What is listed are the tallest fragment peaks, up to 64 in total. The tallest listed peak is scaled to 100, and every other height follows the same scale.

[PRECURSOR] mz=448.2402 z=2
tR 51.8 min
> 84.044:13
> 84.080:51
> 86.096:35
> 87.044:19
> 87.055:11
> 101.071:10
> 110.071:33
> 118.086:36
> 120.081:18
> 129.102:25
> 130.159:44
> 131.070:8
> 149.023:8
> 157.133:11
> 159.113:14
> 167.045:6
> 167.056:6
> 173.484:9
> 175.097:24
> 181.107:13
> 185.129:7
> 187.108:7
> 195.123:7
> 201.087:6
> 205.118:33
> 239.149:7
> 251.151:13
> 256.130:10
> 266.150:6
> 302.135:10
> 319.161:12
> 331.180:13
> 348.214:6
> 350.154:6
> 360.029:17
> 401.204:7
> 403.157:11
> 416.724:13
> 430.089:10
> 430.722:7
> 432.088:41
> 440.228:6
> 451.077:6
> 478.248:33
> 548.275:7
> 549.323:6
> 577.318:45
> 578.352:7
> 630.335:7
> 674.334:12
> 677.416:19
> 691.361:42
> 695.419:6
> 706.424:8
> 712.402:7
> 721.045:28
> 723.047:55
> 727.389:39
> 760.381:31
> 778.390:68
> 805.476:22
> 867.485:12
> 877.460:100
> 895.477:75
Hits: {"KMAFVNSV": "99%"}
Theoretical neutral mass: 894.4633 Da
Explained intensity: 41%
Backbone bonds with an ion: 5 of 7
From protein: Elongin-A (ELOA, Q14241)
Protein positions: 662-669
Species: Homo sapiens
Interpreted peaks: 118.09 [y1], 205.12 [y2], 319.16 [y3], 331.18 [b3], 478.25 [b4], 577.32 [b5], 691.36 [b6], 778.39 [b7], 187.11 [y2-H2O], 302.14 [y3-NH3], 401.20 [y4-NH3], 548.28 [y5-NH3], 674.33 [b6-NH3], 760.38 [b7-H2O], 549.32 [a5], 895.48 [precursor], 350.15 [internal-MAF], 84.08 [immonium K-NH3], 87.06 [immonium N], 120.08 [immonium F]

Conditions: Source organism: Homo sapiens. The sample: run type: fraction series; strain: SK-N-MC expressing HLA-A*02:01; material: cells; health: Ewing sarcoma; treatment: untreated; extract: HLA class I peptides (bb7.2 immunoprecipitation); fraction: 9. No protease digestion was performed before the peptides were measured. Recorded on Orbitrap Fusion.